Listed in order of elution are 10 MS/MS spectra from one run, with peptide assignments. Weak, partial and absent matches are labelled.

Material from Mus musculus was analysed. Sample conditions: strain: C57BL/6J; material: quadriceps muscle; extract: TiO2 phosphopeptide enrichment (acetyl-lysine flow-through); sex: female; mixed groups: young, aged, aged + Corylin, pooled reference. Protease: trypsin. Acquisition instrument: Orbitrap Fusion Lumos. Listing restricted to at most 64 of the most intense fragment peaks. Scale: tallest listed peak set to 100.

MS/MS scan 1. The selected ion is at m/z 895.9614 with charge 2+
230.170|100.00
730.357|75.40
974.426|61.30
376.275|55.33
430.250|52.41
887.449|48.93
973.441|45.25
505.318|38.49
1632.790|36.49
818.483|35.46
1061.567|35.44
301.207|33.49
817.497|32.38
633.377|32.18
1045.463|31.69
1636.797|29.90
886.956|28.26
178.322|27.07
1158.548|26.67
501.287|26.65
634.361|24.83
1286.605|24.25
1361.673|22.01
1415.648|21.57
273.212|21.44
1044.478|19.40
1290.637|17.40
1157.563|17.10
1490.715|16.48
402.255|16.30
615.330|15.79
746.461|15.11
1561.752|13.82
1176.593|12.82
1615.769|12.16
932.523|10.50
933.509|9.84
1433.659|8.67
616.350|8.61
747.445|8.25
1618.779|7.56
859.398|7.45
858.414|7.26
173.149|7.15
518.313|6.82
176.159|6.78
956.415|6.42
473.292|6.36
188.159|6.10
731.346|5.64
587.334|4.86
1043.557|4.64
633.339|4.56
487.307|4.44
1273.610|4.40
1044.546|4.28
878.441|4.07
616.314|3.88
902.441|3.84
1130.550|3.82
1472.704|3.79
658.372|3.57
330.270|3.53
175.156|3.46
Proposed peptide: [TMT6plex]-AEANDQDAIQ[Deamidated]EK[TMT6plex] [75%] / [TMT6plex]-AEANDQ[Deamidated]DAIQEK[TMT6plex] [20%]
The doubt is over which residue is modified.
Protein match: Myotilin (Myot, Q9JIF9)
Ions assigned (top candidate): 230.17: whole tag, 273.21: a1, 301.21: b1, 376.28: y1, 402.26: a2, 430.25: b2, 473.29: a3, 487.31: y2-H2O, 501.29: b3, 505.32: y2, 587.33: a4, 615.33: b4, 616.35: y3-H2O, 634.36: y3, 730.36: b5, 747.45: y4, 818.48: y5, 858.41: b6, 886.96: precursor-H2O++, 887.45: precursor-NH3++, 933.51: y6, 956.42: b7-NH3, 973.44: b7, 1043.56: y7-H2O, 1044.48: b8, 1044.55: y7-NH3, 1061.57: y7, 1157.56: b9, 1176.59: y8, 1273.61: y9-NH3, 1286.61: b10, 1290.64: y9, 1361.67: y10, 1415.65: b11, 1472.70: y11-H2O, 1490.72: y11

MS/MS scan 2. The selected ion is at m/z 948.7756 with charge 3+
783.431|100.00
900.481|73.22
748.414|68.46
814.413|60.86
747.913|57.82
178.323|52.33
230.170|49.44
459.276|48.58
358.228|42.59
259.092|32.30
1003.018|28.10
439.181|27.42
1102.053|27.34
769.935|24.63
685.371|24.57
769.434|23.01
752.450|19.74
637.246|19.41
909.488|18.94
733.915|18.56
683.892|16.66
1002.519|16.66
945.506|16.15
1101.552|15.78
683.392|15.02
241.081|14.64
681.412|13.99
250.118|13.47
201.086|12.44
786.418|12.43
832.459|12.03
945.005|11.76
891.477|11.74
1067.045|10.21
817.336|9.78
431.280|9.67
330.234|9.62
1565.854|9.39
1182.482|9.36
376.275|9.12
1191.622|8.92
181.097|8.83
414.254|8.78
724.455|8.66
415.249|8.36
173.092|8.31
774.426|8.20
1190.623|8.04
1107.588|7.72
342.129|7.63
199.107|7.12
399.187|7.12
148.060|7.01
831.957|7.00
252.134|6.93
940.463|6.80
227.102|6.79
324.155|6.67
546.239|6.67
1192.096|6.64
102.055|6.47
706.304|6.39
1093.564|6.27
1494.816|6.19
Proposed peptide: [TMT6plex]-QTPEEPPK[TMT6plex]EAPPEDQS[Phospho]PTAEE [98%]
Monoisotopic mass: 2843.3156 Da
Protein match: Myosin-binding protein C, fast-type (Mybpc2, Q5XKE0)
Residues the ladder does not order: P3-E4, P6-K8, P12-E13, Q15-S16, P17-E20
Ions assigned: 102.06: imm(E), 148.06: y1, 230.17: whole tag, 259.09: y2-H2O, 324.16: int. EPP, 330.23: a1, 342.13: int. PED, 358.23: b1, 399.19: int. PTAE, 431.28: a2, 439.18: int. PPED, 459.28: b2, 546.24: y5, 681.41: int. EPPK[TMT6plex], 683.39: b8++, 683.89: b8++ isotope, 685.37: b4, 747.91: b9++, 748.41: b9++ isotope, 752.45: int. PPK[TMT6plex]EA, 774.43: b10-H2O++, 783.43: b10++, 786.42: a5, 814.41: b5, 831.96: b11++, 832.46: b11++ isotope, 945.01: b13++, 945.51: b13++ isotope, 1002.52: b14++, 1003.02: b14++ isotope, 1494.82: b9, 1565.85: b10

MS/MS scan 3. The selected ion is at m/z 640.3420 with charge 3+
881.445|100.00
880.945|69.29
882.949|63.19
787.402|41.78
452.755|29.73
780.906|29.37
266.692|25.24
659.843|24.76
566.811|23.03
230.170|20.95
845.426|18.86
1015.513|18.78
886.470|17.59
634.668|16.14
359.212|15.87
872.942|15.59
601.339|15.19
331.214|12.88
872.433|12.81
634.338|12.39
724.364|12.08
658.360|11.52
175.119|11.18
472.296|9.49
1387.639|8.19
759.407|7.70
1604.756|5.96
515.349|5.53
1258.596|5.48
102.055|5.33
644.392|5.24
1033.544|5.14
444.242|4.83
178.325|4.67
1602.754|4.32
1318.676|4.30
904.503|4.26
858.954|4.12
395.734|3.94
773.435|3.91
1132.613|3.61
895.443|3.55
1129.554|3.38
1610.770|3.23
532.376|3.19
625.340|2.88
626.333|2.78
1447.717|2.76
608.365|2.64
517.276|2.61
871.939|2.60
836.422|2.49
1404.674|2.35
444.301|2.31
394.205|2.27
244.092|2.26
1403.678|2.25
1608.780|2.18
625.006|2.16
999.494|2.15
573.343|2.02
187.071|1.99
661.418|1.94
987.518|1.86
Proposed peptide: [TMT6plex]-ELEGEVENEQ[Deamidated]K[TMT6plex]R [99%]
Monoisotopic mass: 1918.0049 Da
Residues the ladder does not order: none
Ions assigned: 102.06: imm(E), 175.12: y1, 187.07: int. EG, 230.17: whole tag, 244.09: int. EN, 266.69: y2++, 331.21: y3++, 359.21: b1, 395.73: y4++, 444.24: y5-NH3++, 444.30: a2, 452.76: y5++, 472.30: b2, 515.35: y2-NH3, 517.28: y6++, 532.38: y2, 566.81: y7++, 573.34: a3, 601.34: b3, 634.34: precursor-H2O+++, 634.67: precursor-NH3+++, 644.39: y3-NH3, 658.36: b4, 659.84: y9++, 661.42: y3, 724.36: y10++, 759.41: a5, 773.44: y4-NH3, 780.91: y11++, 787.40: b5, 886.47: b6, 904.50: y5, 987.52: a7, 1015.51: b7, 1033.54: y6, 1129.55: b8, 1132.61: y7, 1258.60: b9, 1318.68: y9, 1387.64: b10, 1447.72: y10

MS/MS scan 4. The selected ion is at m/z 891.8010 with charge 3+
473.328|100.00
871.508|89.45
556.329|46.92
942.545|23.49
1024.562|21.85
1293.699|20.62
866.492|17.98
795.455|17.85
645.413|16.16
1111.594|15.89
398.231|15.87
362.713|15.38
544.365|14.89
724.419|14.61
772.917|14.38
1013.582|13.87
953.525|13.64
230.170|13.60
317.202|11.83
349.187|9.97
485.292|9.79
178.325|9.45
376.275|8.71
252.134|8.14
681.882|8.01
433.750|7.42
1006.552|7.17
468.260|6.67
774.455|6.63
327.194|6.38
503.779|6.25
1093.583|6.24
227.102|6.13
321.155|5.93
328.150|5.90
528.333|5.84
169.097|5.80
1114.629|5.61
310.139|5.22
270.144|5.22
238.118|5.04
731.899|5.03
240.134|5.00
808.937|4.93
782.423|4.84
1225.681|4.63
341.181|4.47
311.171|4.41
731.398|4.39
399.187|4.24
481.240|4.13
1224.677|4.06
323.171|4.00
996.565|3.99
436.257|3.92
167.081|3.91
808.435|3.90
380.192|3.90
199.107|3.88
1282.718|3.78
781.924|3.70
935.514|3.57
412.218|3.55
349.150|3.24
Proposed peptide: [TMT6plex]-SPAAPAAASASLSPAT[Phospho]AAPQ[Deamidated]TAPK[TMT6plex] [90%]
Monoisotopic mass: 2672.3828 Da
Protein match: Nascent polypeptide-associated complex subunit alpha, muscle-specific form (Naca, P70670)
Residues the ladder does not order: P2-A3, P5-A6, S13-T16
Ions assigned: 169.10: int. PA, 199.11: int. PQ[Deamidated]-CO, 227.10: int. PQ[Deamidated], 230.17: whole tag, 240.13: int. PAA, 252.13: int. TAP-H2O, 270.14: int. TAP, 310.14: int. PQ[Deamidated]T-H2O, 311.17: int. AAPA, 317.20: b1, 328.15: int. PQ[Deamidated]T, 376.28: y1, 399.19: int. APQ[Deamidated]T, 436.26: y6++, 473.33: y2, 485.29: b3, 528.33: a4, 544.37: y3, 556.33: b4, 645.41: y4, 724.42: b6, 774.46: y5, 795.46: b7, 866.49: b8, 871.51: y6, 935.51: b9-H2O, 942.55: y7, 953.53: b9, 996.57: y8-NH3, 1006.55: b10-H2O, 1013.58: y8, 1024.56: b10, 1093.58: b11-H2O, 1111.59: b11, 1224.68: b12, 1225.68: b12 isotope, 1293.70: b13-H2O

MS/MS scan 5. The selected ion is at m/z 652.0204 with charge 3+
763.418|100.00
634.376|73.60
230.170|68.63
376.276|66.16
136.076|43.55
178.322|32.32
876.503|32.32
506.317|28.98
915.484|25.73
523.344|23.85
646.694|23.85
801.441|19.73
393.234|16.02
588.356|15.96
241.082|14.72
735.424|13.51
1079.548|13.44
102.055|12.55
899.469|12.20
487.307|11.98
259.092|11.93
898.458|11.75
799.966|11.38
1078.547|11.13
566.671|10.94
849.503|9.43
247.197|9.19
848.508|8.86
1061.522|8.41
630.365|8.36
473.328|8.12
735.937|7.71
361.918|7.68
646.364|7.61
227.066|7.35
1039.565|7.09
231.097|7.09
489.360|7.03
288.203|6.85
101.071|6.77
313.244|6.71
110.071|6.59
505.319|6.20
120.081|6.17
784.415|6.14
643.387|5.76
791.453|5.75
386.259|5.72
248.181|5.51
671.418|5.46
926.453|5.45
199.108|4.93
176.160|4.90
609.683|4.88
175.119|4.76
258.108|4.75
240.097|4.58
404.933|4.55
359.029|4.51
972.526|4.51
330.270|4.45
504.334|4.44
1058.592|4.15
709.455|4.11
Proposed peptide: [TMT6plex]-YLQEIYNS[Dehydrated]NNQK[TMT6plex] [85%] / something else [15%]
Monoisotopic mass: 1953.0362 Da
Protein match: Fibrinogen gamma chain (Fgg, Q8VCM7)
Residues the ladder does not order: S8-N10
Ions assigned: 101.07: imm(Q), 102.06: imm(E), 136.08: imm(Y), 230.17: whole tag, 240.10: int. QE-H2O, 258.11: int. QE, 376.28: y1, 393.23: b1, 487.31: y2-NH3, 504.33: y2, 506.32: b2, 634.38: b3, 735.42: a4, 763.42: b4, 784.42: y5-NH3, 801.44: y5, 848.51: a5, 876.50: b5, 898.46: y6-NH3, 899.47: y6-NH3 isotope, 915.48: y6, 1039.57: b6, 1061.52: y7-NH3, 1078.55: y7, 1079.55: y7 isotope

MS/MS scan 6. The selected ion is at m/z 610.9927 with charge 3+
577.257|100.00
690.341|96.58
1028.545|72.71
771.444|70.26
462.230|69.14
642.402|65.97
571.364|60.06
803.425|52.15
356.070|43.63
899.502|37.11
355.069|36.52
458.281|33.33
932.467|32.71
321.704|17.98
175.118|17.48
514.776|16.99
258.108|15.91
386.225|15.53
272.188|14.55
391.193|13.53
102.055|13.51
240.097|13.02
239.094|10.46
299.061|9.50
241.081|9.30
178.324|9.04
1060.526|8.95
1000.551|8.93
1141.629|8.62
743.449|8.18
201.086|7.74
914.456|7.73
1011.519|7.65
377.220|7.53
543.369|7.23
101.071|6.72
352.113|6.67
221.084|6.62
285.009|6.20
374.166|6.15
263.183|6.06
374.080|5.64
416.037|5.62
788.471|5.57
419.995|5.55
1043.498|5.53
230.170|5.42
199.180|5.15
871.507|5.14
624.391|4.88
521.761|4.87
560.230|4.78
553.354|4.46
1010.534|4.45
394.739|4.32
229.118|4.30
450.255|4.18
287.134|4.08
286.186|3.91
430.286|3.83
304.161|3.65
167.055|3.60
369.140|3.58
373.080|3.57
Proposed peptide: [TMT6plex]-K[Succinyl]IAEQELLDASER [90%]
Monoisotopic mass: 1829.9574 Da
Residues the ladder does not order: none
Ions assigned: 101.07: imm(Q), 102.06: imm(E), 175.12: y1, 201.09: int. AE, 229.12: int. LD, 230.17: whole tag, 240.10: int. EQ-H2O, 258.11: int. EQ, 286.19: b2++, 287.13: y2-NH3, 304.16: y2, 321.70: b3++, 374.17: y3-NH3, 377.22: b4-H2O++, 386.23: b4++, 391.19: y3, 430.29: a1, 450.26: b5++, 458.28: b1, 462.23: y4, 514.78: b6++, 521.76: y9-H2O++, 543.37: a2, 553.35: b2-H2O, 560.23: y5-NH3, 571.36: b2, 577.26: y5, 624.39: b3-H2O, 642.40: b3, 690.34: y6, 743.45: a4, 771.44: b4, 803.43: y7, 871.51: a5, 899.50: b5, 914.46: y8-H2O, 932.47: y8, 1000.55: a6, 1010.53: b6-H2O, 1011.52: b6-NH3, 1028.55: b6, 1043.50: y9-NH3, 1060.53: y9, 1141.63: b7

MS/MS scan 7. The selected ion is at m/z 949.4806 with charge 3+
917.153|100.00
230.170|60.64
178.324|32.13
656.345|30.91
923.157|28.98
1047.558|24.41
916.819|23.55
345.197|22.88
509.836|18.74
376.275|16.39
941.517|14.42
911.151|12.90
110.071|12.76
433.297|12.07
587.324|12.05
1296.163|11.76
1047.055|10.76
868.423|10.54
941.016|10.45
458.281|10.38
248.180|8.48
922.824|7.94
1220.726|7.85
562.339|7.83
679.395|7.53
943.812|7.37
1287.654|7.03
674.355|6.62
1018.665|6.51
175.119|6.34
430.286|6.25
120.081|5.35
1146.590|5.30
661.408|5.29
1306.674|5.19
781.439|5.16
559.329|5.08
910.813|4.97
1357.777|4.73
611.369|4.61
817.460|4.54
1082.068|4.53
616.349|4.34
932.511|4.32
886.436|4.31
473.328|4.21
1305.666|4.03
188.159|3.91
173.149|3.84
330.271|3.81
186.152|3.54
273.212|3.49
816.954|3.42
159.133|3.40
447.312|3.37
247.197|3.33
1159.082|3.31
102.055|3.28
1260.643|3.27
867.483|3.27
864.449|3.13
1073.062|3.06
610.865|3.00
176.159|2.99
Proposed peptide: [TMT6plex]-DLQ[Deamidated]S[Phospho]PDFTAGFHSDK[TMT6plex]VEGK[TMT6plex] [90%]
Monoisotopic mass: 2845.4144 Da
Protein match: Inhibitor of Bruton tyrosine kinase (Ibtk, Q6ZPR6)
Residues the ladder does not order: P5-D6, G10-F11, S13-D14
Ions assigned: 102.06: imm(E), 110.07: imm(H), 120.08: imm(F), 230.17: whole tag, 345.20: b1, 376.28: y1, 430.29: a2, 433.30: y2, 458.28: b2, 509.84: y5++, 559.33: a3, 562.34: y3, 587.32: b3, 610.87: y7++, 656.35: b4-H3PO4, 661.41: y4, 679.40: y8++, 781.44: y10++, 816.95: y11++, 817.46: y11++ isotope, 867.48: y12++, 868.42: b6-H3PO4, 916.82: precursor-H3PO4+++, 932.51: y13-NH3++, 941.02: y13++, 941.52: y13++ isotope, 1018.67: y5, 1047.06: y15++, 1047.56: y15++ isotope, 1220.73: y7, 1357.78: y8

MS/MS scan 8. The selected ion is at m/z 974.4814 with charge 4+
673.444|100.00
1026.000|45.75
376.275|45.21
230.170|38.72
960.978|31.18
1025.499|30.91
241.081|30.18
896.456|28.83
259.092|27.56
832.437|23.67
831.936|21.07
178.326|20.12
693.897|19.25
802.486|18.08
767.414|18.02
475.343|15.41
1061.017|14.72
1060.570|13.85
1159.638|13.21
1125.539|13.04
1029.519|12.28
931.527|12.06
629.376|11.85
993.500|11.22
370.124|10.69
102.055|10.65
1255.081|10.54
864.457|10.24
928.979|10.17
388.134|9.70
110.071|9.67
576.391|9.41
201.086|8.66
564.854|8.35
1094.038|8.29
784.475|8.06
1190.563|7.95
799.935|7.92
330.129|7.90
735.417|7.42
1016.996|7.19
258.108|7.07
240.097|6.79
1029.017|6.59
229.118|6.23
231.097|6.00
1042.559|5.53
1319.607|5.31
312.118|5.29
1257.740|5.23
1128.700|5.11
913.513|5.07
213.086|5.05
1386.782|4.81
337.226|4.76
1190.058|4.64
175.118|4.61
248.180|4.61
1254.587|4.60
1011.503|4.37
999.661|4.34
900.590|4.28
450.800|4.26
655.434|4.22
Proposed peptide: [TMT6plex]-IK[TMT6plex]AEVEEEM[Oxidation]EEEEAEEEQ[Deamidated]VVEEEPTVK[TMT6plex] [90%]
Monoisotopic mass: 3893.8960 Da
Protein match: Nucleolar protein 58 (Nop58, Q6DFW4)
Residues the ladder does not order: I1-E4, Q18-V19
Ions assigned: 102.06: imm(E), 201.09: int. AE, 229.12: int. EV, 230.17: whole tag, 231.10: int. EE-CO, 241.08: int. EE-H2O, 259.09: int. EE, 312.12: int. EEA-H2O, 330.13: int. EEA, 337.23: y4++, 370.12: int. EEE-H2O, 376.28: y1, 388.13: int. EEE, 450.80: b4++, 475.34: y2, 564.85: b6++, 576.39: y3, 629.38: b7++, 655.43: y4-H2O, 673.44: y4, 693.90: b8++, 767.41: b9++, 784.48: y5-H2O, 802.49: y5, 831.94: b10++, 832.44: b10++ isotope, 896.46: b11++, 900.59: b4, 913.51: y6-H2O, 931.53: y6, 960.98: b12++, 999.66: b5, 1025.50: b13++, 1026.00: b13++ isotope, 1042.56: y7-H2O, 1060.57: y7, 1061.02: b14++, 1125.54: b15++, 1128.70: b6, 1159.64: y8, 1190.06: b16++, 1190.56: b16++ isotope, 1254.59: b17++, 1255.08: b17++ isotope, 1257.74: b7, 1386.78: b8

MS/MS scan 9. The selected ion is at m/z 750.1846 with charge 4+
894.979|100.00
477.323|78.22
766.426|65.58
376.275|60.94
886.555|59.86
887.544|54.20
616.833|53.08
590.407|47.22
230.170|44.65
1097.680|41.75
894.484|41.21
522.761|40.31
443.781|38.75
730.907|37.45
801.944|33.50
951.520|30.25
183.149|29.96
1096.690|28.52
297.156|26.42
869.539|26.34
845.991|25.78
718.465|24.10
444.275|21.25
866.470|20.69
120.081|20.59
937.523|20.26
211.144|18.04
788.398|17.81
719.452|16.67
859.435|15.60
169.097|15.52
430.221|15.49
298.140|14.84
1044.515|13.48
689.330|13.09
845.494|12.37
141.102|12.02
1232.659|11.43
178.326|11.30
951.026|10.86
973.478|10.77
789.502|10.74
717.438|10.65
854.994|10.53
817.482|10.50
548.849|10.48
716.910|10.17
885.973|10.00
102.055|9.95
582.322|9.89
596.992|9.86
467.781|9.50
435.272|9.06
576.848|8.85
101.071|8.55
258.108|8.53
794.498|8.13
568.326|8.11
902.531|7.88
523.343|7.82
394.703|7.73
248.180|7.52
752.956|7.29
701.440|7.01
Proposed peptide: [TMT6plex]-LSLTRS[Phospho]PVSPLAAQ[Deamidated]GIPLPAQLTK[TMT6plex] [70%] / [TMT6plex]-LSLTRS[Phospho]PVSPLAAQGIPLPAQLTK[TMT6plex] with an M+1 precursor [5%] / [TMT6plex]-LSLTRSPVS[Phospho]PLAAQGIPLPAQLTK[TMT6plex] with an M+1 precursor [5%] / [TMT6plex]-LS[Phospho]LTRSPVSPLAAQGIPLPAQLTK[TMT6plex] with an M+1 precursor [5%]
Protein match: BTB/POZ domain-containing protein KCTD15 (Kctd15, Q8K0E1)
Ions assigned (top candidate): 101.07: imm(Q), 141.10: int. PA-CO, 169.10: int. PA, 183.15: int. PL-CO, 211.14: int. PL, 230.17: whole tag, 258.11: int. AQ[Deamidated]G, 297.16: int. PAQ, 376.28: y1, 435.27: b6-H3PO4++, 443.78: y6++, 477.32: y2, 548.85: y8++, 576.85: b9-H3PO4++, 582.32: b8++, 590.41: y3, 616.83: b9-H2O++, 701.44: y4-NH3, 717.44: b12-H3PO4++, 718.47: y4, 730.91: b11++, 752.96: b13-H3PO4++, 766.43: b12++, 789.50: y5, 801.94: b13++, 817.48: b14-H3PO4++, 845.99: b15-H3PO4++, 866.47: b14++, 869.54: b6-H3PO4, 885.97: b15-H2O++, 886.56: y6, 894.98: b15++, 902.53: b16-H3PO4++, 951.52: b16++, 1096.69: y8, 1232.66: b9-H2O

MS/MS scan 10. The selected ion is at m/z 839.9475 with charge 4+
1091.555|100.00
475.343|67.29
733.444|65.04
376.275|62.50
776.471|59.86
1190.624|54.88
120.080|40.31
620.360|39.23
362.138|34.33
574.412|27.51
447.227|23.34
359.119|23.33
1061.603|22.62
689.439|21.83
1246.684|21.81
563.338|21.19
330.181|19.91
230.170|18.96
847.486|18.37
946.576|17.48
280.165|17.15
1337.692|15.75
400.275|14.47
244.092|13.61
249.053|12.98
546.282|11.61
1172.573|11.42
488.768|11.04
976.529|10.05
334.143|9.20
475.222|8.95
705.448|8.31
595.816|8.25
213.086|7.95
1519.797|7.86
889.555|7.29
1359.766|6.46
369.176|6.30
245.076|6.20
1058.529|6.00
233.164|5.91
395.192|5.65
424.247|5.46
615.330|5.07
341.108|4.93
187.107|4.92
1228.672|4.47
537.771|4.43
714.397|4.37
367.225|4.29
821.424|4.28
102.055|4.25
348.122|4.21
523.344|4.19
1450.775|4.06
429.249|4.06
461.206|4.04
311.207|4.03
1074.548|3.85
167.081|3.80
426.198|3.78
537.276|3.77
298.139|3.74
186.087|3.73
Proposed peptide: [TMT6plex]-GLYGINEDVFLSVPC[Methylthio]ILGQN[Deamidated]GISDVVK[TMT6plex] with an M+2 precursor [90%]
Monoisotopic mass: 3353.7657 Da
Protein match: L-lactate dehydrogenase A chain (Ldha, P06151)
Residues the ladder does not order: G1-L2, S12-I16, G18-Q19
Ions assigned: 102.06: imm(E), 120.08: imm(F), 186.09: int. GQ, 187.11: int. SV, 230.17: whole tag, 244.09: int. NE, 245.08: int. ED, 341.11: int. NED-H2O, 359.12: int. NED, 376.28: y1, 400.28: b2, 475.34: y2, 563.34: b3, 574.41: y3, 615.33: y10-NH3++, 620.36: b4, 689.44: y4, 705.45: a5, 733.44: b5, 776.47: y5, 847.49: b6, 889.56: y6, 946.58: y7, 976.53: b7, 1061.60: y8, 1091.56: b8, 1190.62: b9, 1228.67: y10-H2O, 1246.68: y10, 1337.69: b10, 1359.77: y11, 1450.78: b11, 1519.80: b12-H2O